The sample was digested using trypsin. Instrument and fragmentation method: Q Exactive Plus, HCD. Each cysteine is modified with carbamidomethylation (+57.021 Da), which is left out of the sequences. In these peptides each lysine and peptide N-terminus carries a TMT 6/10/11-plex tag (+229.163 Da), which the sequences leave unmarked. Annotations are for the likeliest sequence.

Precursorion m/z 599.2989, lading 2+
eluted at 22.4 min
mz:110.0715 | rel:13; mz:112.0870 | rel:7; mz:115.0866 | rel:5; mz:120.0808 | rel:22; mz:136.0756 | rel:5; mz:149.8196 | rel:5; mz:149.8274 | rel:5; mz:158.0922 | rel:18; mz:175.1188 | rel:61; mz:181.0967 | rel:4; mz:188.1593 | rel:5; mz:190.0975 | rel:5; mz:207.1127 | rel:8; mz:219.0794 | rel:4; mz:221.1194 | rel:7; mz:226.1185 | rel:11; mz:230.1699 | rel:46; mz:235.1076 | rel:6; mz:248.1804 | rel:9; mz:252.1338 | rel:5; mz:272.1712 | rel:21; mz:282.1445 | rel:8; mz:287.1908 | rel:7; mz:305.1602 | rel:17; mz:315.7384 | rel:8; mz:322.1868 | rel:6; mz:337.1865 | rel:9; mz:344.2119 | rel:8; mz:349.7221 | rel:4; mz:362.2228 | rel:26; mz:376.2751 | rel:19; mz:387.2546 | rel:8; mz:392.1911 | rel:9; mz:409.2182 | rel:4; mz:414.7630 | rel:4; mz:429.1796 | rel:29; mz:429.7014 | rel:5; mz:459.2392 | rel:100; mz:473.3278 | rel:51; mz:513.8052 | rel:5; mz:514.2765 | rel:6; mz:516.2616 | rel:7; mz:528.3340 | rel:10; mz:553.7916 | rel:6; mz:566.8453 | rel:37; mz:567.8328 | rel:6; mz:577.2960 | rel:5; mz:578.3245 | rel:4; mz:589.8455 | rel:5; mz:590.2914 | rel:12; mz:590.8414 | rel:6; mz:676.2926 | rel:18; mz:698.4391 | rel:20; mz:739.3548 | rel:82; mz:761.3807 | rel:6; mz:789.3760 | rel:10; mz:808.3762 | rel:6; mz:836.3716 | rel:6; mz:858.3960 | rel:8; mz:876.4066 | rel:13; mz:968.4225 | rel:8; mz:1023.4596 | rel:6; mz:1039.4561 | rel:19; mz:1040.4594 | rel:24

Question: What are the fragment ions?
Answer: 175.1188 is y1 +R | 322.1868 is y2 +F | 409.2182 is y3 +S | 739.3548 is y6 +GCL | 287.1908 is b1 +G | 344.2119 is b2 +G | 459.2392 is b3 +N(deam) | 516.2616 is b4 +G | 676.2926 is b5 +C | 789.3760 is b6 +L | 876.4066 is b7 +S | 158.0922 is y1-NH3 | 305.1602 is y2-NH3 | 392.1911 is y3-NH3 | 836.3716 is y7-H2O | 858.3960 is b7-H2O | 761.3807 is a6 | 590.2914 is p-H2O^2 | 207.1127 is int SF-CO | 235.1076 is int SF | 112.0870 is imm. R-NH3 | 120.0808 is imm. F | 230.1699 is cleaved tag

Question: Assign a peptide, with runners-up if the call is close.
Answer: GGN(deam)GCLSFR, probability 0.99

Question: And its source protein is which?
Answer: GTPase Obg (obg, A0A6P1ZH00), residues 16 to 24.

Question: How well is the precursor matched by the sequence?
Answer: The deviation from the calculated m/z of 599.2978 is +1.8 ppm.